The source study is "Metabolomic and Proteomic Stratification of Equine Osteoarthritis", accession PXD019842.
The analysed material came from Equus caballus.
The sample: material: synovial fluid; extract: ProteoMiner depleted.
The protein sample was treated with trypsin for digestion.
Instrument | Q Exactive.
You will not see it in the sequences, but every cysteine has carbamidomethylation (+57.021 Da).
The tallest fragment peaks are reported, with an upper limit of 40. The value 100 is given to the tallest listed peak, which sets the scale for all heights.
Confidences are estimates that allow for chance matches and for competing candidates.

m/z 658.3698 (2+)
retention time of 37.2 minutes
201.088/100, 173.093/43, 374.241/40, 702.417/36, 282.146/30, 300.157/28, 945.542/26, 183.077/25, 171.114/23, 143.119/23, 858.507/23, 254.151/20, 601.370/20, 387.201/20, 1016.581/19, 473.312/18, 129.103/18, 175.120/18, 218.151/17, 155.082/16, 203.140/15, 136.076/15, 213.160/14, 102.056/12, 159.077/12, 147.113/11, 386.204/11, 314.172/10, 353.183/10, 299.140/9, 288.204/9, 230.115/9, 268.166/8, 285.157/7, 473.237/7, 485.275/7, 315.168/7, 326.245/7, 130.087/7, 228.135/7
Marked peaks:
m/z 147.113: y1
m/z 218.151: y2
m/z 374.241: y4
m/z 473.312: y5
m/z 601.370: y7
m/z 702.417: y8
m/z 858.507: y10
m/z 945.542: y11
m/z 1016.581: y12
m/z 201.088: b2
m/z 300.157: b3
m/z 129.103: y1-18
m/z 130.087: y1-17
m/z 183.077: b2-18
m/z 282.146: b3-18
m/z 353.183: b4-18
m/z 102.056: a1
m/z 173.093: a2
m/z 143.119: int AV-28
m/z 159.077: int AS
m/z 171.114: int AV
m/z 228.135: int GAV
m/z 230.115: int TGA
m/z 285.157: int GAVG
m/z 315.168: int VASG
Possible identities: {"EAVASGVTGAVGVAK": 0.99}
Modifications: none
Molecular formula: C56H98N16O20
Calculated monoisotopic mass: 1314.7143 Da
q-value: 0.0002
Protein match: Perilipin-4 (PLIN4, A0A3Q2LFC7)
Location: 136-150
Protein's organism: Equus caballus
Precursor neutral mass: 1314.725 Da